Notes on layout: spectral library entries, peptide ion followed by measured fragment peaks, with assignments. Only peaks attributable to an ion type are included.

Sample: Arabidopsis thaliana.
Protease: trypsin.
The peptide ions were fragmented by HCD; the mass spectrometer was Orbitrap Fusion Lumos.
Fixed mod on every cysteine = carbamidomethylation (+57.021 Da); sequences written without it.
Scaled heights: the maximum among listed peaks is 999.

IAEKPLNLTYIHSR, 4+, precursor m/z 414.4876
136.08(622) immonium Y
157.13(280) a2+
173.09(205) int(AE-CO)
175.12(286) y1+
183.15(360) int(PL-CO)
185.13(150) b2+
200.11(184) y3++
201.09(116) int(AE)
211.14(205) int(PL)
256.65(107) y4++
262.15(259) y2+
325.19(386) int(PLN)
338.18(181) y5++
399.21(795) y3+
512.29(600) y4+
552.31(531) prec+++
598.34(142) y10-H2O++
607.34(329) y10++
671.38(137) y11++
675.36(999) y5+
766.44(115) b7+
776.41(871) y6+
889.49(250) y7+
1003.53(439) y8+
1116.61(130) y9+
How sure: 99%

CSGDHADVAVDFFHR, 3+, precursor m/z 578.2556
175.12(271) y1+
312.18(156) y2+
361.17(104) y5++
372.12(374) b7++
421.66(202) b8++
457.18(98) b9++
459.25(318) y3+
606.31(539) y4+
721.34(999) y5+
743.24(293) b7+
820.41(400) y6+
842.31(296) b8+
891.45(251) y7+
913.35(470) b9+
How sure: 99%

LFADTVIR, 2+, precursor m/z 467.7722
120.08(535) immonium F
175.12(205) y1+
233.17(632) a2+
261.16(191) b2+
488.32(305) y4+
603.35(257) y5+
674.39(999) y6+
821.45(337) y7+
How sure: 99%

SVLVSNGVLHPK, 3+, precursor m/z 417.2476
129.10(235) y1-H2O+
147.11(157) y1+
159.11(999) a2+
187.11(320) b2+
244.17(280) y2+
374.22(166) y7-NH3++
381.22(93) y3+
494.31(126) y4+
650.40(126) y6+
764.44(83) y7+
834.45(85) y8-NH3+
851.47(373) y8+
How sure: 99%